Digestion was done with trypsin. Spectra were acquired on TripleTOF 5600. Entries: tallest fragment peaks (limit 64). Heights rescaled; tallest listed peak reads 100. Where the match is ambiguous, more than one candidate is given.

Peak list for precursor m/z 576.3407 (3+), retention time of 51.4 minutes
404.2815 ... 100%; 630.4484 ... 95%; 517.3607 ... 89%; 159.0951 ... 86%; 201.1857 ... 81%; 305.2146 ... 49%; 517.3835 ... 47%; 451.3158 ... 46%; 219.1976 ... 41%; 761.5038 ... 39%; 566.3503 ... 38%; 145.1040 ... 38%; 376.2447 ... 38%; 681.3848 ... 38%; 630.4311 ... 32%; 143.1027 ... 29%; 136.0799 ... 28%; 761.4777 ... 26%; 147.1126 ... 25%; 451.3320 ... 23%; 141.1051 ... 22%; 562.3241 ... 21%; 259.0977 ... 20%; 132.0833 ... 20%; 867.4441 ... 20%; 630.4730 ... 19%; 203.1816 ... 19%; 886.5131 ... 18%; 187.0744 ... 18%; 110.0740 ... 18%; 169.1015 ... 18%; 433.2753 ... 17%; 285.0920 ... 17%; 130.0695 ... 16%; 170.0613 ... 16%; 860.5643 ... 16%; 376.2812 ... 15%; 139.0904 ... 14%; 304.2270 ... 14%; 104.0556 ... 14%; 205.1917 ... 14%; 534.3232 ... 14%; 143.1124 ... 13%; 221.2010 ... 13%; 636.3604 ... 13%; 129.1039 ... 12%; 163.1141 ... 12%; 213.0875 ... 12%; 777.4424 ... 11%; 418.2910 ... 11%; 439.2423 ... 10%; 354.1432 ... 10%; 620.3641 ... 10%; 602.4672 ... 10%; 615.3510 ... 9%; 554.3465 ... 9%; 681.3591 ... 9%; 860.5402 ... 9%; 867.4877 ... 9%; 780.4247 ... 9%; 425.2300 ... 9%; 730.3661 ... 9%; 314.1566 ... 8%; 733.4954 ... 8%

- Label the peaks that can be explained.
  451.3158 = y1 +K[iTRAQ8plex]; 566.3503 = y2 +D; 681.3848 = y3 +D; 867.4441 = y4 +W; 404.2815 = b1 +[iTRAQ8plex]-V; 517.3607 = b2 +L; 630.4484 = b3 +L; 761.4777 = b4 +M; 860.5643 = b5 +V; 425.2300 = y4-18^2+; 376.2812 = a1; 733.4954 = a4; 104.0556 = M immonium; 305.2146 = tag ion

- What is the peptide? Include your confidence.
  1) [iTRAQ8plex]-VLLMVWDDK[iTRAQ8plex], probability 0.98

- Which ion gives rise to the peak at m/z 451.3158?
  Assignment for m/z 451.3158: y1, i.e. the last residue (K), charge 1+.